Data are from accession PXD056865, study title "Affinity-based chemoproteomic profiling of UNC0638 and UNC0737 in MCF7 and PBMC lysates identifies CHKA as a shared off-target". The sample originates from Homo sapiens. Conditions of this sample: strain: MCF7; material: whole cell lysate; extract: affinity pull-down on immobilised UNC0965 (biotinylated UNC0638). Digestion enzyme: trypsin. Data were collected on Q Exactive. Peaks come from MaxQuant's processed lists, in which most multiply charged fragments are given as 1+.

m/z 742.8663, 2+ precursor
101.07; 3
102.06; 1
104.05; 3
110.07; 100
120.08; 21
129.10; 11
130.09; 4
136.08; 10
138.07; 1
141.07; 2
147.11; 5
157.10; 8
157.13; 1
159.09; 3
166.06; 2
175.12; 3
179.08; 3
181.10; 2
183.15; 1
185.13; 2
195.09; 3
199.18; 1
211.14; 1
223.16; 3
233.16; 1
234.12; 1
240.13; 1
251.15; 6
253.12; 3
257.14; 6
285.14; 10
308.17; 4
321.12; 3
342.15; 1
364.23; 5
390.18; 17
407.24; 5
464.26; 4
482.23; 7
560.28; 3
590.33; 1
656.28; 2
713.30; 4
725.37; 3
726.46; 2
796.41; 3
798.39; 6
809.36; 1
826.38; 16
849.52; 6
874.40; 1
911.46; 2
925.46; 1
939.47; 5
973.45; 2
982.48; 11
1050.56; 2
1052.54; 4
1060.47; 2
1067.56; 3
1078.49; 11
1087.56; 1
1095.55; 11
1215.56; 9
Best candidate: [+43.0058]-LLHGFNAEGIHFS
ID confidence: 90%
Modified residues: carbamylation on the N-terminus
Intensity explained: 69%
Cleavages seen: 11 of 12
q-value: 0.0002
Protein: Dimethyladenosine transferase (DIMT1, Q9UNQ2)
Species: Homo sapiens
Peak identities: Imm-E at 102.06 | Imm-H at 110.07 | Imm-F at 120.08 | a1 at 129.10 | b1 at 157.10 | int(HG) at 195.09 | int(LH-CO) at 223.16 | int(LH) at 251.15 | y2 at 253.12 | int(HF-CO) at 257.14 | int(HF) at 285.14 | int(LHG) at 308.17 | int(HGF) at 342.15 | y3 at 390.18 | b3 at 407.24 | b4 at 464.26 | y5 at 560.28 | b6 at 725.37 | b7 at 796.41 | y8 at 874.40 | b8 at 925.46 | b9 at 982.48 | y10-H2O at 1060.47 | a10 at 1067.56 | y10 at 1078.49 | b10 at 1095.55 | y11 at 1215.56